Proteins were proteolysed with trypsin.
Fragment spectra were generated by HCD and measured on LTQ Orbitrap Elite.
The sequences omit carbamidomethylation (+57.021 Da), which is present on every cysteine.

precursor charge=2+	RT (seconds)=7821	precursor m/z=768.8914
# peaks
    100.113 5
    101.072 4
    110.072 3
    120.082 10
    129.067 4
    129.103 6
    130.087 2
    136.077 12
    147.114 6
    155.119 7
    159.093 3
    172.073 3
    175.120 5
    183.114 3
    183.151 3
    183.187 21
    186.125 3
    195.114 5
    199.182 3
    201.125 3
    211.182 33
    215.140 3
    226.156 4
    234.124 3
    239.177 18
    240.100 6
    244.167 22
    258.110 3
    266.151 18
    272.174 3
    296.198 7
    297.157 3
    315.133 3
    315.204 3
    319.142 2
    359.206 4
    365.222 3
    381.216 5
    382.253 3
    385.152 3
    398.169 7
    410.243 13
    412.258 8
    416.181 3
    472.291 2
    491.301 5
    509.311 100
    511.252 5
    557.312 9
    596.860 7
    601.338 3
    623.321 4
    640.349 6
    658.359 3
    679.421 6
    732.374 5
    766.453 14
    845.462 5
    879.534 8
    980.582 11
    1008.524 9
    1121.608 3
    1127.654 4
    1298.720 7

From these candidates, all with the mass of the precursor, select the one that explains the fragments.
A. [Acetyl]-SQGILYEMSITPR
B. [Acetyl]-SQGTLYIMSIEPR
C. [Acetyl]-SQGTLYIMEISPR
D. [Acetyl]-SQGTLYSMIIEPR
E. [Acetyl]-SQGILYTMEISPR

[Acetyl]-SQGTLYIMEISPR (C).

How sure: 0.99
Marked peaks: imm(Q) = 101.072, imm(Y) = 136.077, y1 = 175.120, b2-H2O = 240.100, b2 = 258.110, y2 = 272.174, b3 = 315.133, y3 = 359.206, b4-H2O = 398.169, b4 = 416.181, y4 = 472.291, b5-H2O = 511.252, y5 = 601.338, y11(2+) = 640.349, y6 = 732.374, y7 = 845.462, y8 = 1008.524, y9 = 1121.608